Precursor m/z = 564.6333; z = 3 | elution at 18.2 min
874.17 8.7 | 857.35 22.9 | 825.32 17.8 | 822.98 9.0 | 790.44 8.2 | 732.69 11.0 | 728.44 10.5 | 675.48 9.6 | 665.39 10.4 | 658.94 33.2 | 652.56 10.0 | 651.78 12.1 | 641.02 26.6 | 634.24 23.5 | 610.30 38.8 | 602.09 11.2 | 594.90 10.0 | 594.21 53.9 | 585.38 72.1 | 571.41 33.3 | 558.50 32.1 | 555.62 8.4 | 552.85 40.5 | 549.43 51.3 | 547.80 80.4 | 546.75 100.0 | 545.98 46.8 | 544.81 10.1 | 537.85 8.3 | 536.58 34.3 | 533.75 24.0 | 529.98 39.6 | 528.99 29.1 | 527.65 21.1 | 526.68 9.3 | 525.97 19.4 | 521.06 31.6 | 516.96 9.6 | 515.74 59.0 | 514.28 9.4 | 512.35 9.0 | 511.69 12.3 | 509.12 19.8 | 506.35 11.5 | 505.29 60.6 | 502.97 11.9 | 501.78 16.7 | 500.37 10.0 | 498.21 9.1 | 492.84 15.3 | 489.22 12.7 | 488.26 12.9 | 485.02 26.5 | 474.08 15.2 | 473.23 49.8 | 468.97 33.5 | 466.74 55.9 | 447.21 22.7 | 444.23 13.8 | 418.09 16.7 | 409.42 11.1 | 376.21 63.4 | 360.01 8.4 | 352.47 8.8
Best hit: DK[TMT6plex]PASENSEEK[TMT6plex] (confidence 99%)
PTMs: a TMT 6/10/11-plex tag on K2 and a TMT 6/10/11-plex tag on K11 | Calculated mass: 1690.8779 Da | Mass error: +0.1 ppm | Matched intensity: 28% | Cleavages seen: 6 of 10 | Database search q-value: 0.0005 | From protein: AT-rich interactive domain-containing protein 1A (ARID1A, O14497) | Location: 1794-1804 | Order taken from the database: D1-K2, P3-S5, N7-S8
What each peak is:
* 376.21 = y1
* 418.09 = y5^2+
* 473.23 = b2
* 474.08 = b2 isotope
* 488.26 = y2-NH3
* 505.29 = y2
* 506.35 = y2 isotope
* 529.98 = b8^2+
* 594.21 = b9^2+
* 610.30 = y9^2+
* 634.24 = y3
* 658.94 = b10^2+
* 728.44 = b5
* 857.35 = b6

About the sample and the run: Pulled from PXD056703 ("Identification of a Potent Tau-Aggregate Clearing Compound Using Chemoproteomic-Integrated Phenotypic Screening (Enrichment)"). Organism(s): Homo sapiens. The protease used was trypsin. Instrument: Orbitrap Fusion Lumos; fragmentation: CID. Fragment masses are of low resolution, good to about 0.5 m/z.